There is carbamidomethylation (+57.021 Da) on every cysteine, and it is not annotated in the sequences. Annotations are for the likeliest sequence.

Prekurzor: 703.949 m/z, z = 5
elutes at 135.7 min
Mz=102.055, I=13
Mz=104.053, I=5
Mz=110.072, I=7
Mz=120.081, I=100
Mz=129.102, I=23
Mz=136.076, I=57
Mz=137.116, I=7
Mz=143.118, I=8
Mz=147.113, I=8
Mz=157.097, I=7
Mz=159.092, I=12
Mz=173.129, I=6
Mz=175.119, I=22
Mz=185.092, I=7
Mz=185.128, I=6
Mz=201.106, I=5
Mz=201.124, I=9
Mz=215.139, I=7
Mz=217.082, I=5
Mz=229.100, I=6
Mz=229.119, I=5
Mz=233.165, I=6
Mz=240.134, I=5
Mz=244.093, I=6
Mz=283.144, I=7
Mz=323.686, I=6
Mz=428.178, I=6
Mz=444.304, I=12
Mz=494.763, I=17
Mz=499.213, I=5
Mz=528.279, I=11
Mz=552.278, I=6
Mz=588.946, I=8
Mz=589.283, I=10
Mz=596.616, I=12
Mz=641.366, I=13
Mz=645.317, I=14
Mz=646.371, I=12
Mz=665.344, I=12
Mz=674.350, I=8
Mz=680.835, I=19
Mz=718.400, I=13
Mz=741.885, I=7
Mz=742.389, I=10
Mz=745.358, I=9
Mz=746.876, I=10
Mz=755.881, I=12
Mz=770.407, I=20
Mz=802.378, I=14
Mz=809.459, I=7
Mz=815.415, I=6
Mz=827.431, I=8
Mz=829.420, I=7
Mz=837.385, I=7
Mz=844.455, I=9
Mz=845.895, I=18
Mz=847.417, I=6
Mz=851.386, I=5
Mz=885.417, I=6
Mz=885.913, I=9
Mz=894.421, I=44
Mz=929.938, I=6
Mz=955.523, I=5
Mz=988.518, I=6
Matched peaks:
ion	m/z
y1	175.119
y3	444.304
y5	646.371
y5(2+)	323.686
y8	988.518
y8(2+)	494.763
y9(2+)	552.278
y10(2+)	645.317
y11(2+)	680.835
y12(2+)	745.358
y13(2+)	802.378
y14(2+)	845.895
y15(2+)	894.421
y15(3+)	596.616
y16(2+)	929.938
b4	528.279
b5	641.366
b6	770.407
b7	827.431
b8	955.523
b12(2+)	674.350
b13(2+)	755.881
b14(2+)	829.420
y14-NH3(2+)	837.385
y15-H2O(2+)	885.417
y15-NH3(2+)	885.913
b12-H2O(2+)	665.344
b13-H2O(2+)	746.876
internal PS-CO	157.097
internal PS	185.092
internal LD-CO	201.124
internal LD	229.119
internal NE	244.093
internal PSNE	428.178
internal PSNEA	499.213
Imm-E	102.055
Imm-F	120.081
Imm-Y	136.076
Imm-W	159.092
What it could be: {"LREEIEGKGSFTYFAPSNEAWDNLDSDIRR": 0.99}
Modifications: none
Molecular formula: C154H231N43O52
Explained intensity: 75%
Bonds covered: 19 of 29
Protein: Periostin (POSTN, Q15063)
Residues: 122-151
Organism: Homo sapiens

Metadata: Biological source: Homo sapiens. Sample conditions: material: breast tumour tissue (FFPE) spiked with super-SILAC mix. For digestion, trypsin was used. Fragmentation type: HCD.